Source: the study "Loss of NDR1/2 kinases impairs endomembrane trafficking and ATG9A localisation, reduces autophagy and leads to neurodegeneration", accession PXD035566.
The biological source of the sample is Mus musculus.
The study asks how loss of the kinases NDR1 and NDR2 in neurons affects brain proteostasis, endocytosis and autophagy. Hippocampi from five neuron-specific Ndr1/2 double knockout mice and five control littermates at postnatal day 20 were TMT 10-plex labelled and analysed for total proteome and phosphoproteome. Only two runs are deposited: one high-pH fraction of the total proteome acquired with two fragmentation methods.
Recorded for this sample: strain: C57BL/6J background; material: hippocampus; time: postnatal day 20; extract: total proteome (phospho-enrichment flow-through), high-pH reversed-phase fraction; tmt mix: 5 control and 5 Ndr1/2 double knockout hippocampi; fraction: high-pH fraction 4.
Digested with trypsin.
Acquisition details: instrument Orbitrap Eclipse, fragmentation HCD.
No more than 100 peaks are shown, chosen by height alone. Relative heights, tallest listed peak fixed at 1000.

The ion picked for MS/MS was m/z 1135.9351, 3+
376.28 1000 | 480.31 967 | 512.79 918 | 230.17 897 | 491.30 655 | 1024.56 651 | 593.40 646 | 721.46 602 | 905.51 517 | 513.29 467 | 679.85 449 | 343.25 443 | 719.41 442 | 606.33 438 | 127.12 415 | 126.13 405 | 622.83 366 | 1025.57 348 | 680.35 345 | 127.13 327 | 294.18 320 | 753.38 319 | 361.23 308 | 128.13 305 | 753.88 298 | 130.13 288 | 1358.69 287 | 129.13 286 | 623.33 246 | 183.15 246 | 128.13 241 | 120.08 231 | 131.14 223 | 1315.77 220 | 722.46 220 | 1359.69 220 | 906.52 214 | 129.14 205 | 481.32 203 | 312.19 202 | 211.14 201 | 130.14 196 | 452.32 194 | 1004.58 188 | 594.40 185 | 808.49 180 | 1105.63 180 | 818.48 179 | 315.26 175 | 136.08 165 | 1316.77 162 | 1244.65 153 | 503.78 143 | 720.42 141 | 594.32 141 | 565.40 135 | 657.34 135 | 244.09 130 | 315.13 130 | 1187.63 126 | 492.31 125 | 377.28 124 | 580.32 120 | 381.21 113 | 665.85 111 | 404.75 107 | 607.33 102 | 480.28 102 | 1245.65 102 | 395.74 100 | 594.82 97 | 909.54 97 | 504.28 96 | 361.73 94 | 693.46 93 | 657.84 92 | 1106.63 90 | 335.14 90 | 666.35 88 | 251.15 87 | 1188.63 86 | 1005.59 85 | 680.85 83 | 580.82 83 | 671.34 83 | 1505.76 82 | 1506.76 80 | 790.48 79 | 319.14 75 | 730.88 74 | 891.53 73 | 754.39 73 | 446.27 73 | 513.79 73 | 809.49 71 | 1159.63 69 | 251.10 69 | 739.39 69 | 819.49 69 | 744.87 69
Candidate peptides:
1. (+229.16)-LHLQSTDYGNFLANEASPLTVSVIDDK(+229.16): 0.99
Error: -1.0 ppm; Explained intensity: 95%; Bonds covered: 20 of 26; Organism: Mus musculus; Measured neutral mass: 3404.783 Da; Order not fixed by the main ion series: L12-S17, P18-L19
Identified fragments: 120.08 -> immonium F; 126.13 -> tag reporter; 127.12 -> tag reporter; 127.13 -> tag reporter; 128.13 -> tag reporter; 128.13 -> tag reporter; 129.13 -> tag reporter; 129.14 -> tag reporter; 130.13 -> tag reporter; 130.14 -> tag reporter; 131.14 -> tag reporter; 136.08 -> immonium Y; 183.15 -> int PL-CO; 211.14 -> int PL; 230.17 -> cleaved tag; 244.09 -> int NE; 251.15 -> int HL; 294.18 -> int PLT-H2O; 312.19 -> int PLT; 315.13 -> int ANE; 315.26 -> a1; 319.14 -> int GNF; 335.14 -> int YGN; 343.25 -> b1; 361.23 -> b4(2+); 361.73 -> b4(2+) M+1; 376.28 -> y1; 377.28 -> y1 M+1; 395.74 -> b5-H2O(2+); 404.75 -> b5(2+); 446.27 -> b6-H2O(2+); 452.32 -> a2; 480.31 -> b2; 481.32 -> b2 M+1; 491.30 -> y2; 492.31 -> y2 M+1; 503.78 -> b7-H2O(2+); 504.28 -> b7-H2O(2+) M+1; 512.79 -> b7(2+); 513.29 -> b7(2+) M+1; 513.79 -> b7(2+) M+2; 565.40 -> a3; 593.40 -> b3; 594.32 -> b8(2+); 594.40 -> b3 M+1; 594.82 -> b8(2+) M+1; 606.33 -> y3; 607.33 -> y3 M+1; 622.83 -> b9(2+); 623.33 -> b9(2+) M+1; 671.34 -> b10-NH3(2+); 679.85 -> b10(2+); 680.35 -> b10(2+) M+1; 680.85 -> b10(2+) M+2; 693.46 -> a4; 719.41 -> y4; 720.42 -> y4 M+1; 721.46 -> b4; 722.46 -> b4 M+1; 744.87 -> b11-NH3(2+); 753.38 -> b11(2+); 753.88 -> b11(2+) M+1; 754.39 -> b11(2+) M+2; 790.48 -> b5-H2O; 808.49 -> b5; 809.49 -> b5 M+1; 818.48 -> y5; 819.49 -> y5 M+1; 891.53 -> b6-H2O; 905.51 -> y6; 906.52 -> y6 M+1; 909.54 -> b6; 1004.58 -> y7; 1005.59 -> y7 M+1; 1024.56 -> b7; 1025.57 -> b7 M+1; 1105.63 -> y8; 1106.63 -> y8 M+1; 1159.63 -> a8; 1187.63 -> b8; 1188.63 -> b8 M+1; 1244.65 -> b9; 1245.65 -> b9 M+1; 1315.77 -> y10; 1316.77 -> y10 M+1; 1358.69 -> b10; 1359.69 -> b10 M+1; 1505.76 -> b11; 1506.76 -> b11 M+1